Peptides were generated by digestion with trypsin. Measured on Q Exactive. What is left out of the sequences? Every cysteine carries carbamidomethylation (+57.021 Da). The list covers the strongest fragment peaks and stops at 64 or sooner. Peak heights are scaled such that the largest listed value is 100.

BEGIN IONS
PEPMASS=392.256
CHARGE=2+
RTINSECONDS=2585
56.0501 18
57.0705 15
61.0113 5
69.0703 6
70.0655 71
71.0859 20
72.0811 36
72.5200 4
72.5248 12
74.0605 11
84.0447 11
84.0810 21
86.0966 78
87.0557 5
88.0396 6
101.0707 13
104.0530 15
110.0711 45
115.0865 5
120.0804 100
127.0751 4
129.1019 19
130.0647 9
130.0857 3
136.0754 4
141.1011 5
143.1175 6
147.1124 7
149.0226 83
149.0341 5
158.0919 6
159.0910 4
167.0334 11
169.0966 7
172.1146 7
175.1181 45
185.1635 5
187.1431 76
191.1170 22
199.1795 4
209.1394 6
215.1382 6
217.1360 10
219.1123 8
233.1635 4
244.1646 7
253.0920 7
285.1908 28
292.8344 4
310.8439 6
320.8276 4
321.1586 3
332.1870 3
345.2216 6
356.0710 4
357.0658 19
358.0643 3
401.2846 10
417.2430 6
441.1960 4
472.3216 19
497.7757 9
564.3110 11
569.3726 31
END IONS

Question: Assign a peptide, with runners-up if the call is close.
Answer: TLPALLR
P(correct): 95%
Other contenders: -

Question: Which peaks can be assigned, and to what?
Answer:
y1 +R: 175.1181
y3 +LL: 401.2846
y4 +A: 472.3216
y5 +P: 569.3726
y5++: 285.1908
b2 +TL: 215.1382
y1-NH3: 158.0919
a1: 74.0605
a2: 187.1431
immonium P: 70.0655
immonium L/I: 86.0966

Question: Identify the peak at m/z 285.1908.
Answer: m/z 285.1908 corresponds to y5++, i.e. the last 5 residues (PALLR), charge 2+.

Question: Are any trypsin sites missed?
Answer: The peptide contains none.